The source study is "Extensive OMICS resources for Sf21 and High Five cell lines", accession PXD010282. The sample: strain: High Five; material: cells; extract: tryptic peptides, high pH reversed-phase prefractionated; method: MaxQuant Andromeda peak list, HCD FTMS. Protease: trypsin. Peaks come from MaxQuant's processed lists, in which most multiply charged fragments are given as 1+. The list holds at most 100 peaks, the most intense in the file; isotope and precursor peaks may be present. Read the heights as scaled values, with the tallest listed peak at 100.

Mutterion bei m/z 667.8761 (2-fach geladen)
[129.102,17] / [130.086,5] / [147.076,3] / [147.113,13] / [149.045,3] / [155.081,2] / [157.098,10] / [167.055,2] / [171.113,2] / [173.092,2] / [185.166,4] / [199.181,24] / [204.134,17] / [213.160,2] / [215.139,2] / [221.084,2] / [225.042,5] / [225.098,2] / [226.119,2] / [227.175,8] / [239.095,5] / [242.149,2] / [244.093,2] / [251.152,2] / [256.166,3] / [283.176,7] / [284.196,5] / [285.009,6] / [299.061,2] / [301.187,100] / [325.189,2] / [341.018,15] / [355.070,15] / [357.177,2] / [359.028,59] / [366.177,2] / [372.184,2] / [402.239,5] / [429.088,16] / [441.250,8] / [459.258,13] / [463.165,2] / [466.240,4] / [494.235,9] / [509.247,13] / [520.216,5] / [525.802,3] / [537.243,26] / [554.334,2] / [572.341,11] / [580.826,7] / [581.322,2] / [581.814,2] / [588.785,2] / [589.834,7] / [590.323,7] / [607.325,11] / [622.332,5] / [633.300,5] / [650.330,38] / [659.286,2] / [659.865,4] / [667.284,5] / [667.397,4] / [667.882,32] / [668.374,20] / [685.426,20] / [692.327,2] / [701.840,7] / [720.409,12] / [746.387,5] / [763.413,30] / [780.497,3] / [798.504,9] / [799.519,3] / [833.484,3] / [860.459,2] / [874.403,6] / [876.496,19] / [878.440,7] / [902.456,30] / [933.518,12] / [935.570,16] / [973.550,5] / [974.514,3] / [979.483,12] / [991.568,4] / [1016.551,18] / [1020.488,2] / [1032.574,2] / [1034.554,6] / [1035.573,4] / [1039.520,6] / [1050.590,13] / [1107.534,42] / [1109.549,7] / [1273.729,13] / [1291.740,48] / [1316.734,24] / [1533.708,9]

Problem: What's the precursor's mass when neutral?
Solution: The calculation (m/z − 1.00728) × 2 returns 1333.738 Da.

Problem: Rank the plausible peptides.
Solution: {"(+43.01)-IQDHIIIGTPGK": "strong, 90%"}

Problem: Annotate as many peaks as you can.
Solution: 147.113 [y1+ +K], 204.134 [y2+ +G], 301.187 [y3+ +P], 402.239 [y4+ +T], 459.258 [y5+ +G], 572.341 [y6+ +I], 685.426 [y7+ +I], 798.504 [y8+ +I], 935.570 [y9+ +H], 1050.590 [y10+ +D], 525.802 [y10++], 589.834 [y11++ +Q], 157.098 [b1+ +(+43.01)-I], 537.243 [b4+ +QDH], 650.330 [b5+ +I], 763.413 [b6+ +I], 876.496 [b7+ +I], 933.518 [b8+ +G], 130.086 [y1-NH3+], 283.176 [y3-H2O+], 441.250 [y5-H2O+], 554.334 [y6-H2O+], 780.497 [y8-H2O+], 580.826 [y11-H2O++], 520.216 [b4-NH3+], 633.300 [b5-NH3+], 746.387 [b6-NH3+], 1016.551 [b9-H2O+], 129.102 [a1+], 509.247 [a4+], 622.332 [a5+], 155.081 [int. PG], 171.113 [int. IG], 199.181 [int. II-CO], 227.175 [int. II], 244.093 [int. QD], 251.152 [int. HI], 284.196 [int. IIG], 366.177 [int. DHI], 494.235 [int. QDHI]

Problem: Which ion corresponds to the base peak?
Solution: Ion: y3+. m/z: 301.187. Corresponds to the last 3 residues (PGK), charge 1+.

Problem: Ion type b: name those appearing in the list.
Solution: b1, b4, b5, b6, b7 and b8.

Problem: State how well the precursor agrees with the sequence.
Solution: The calculated m/z comes out at 667.8750, for an error of +1.7 ppm.

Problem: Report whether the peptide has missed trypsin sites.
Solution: It has none.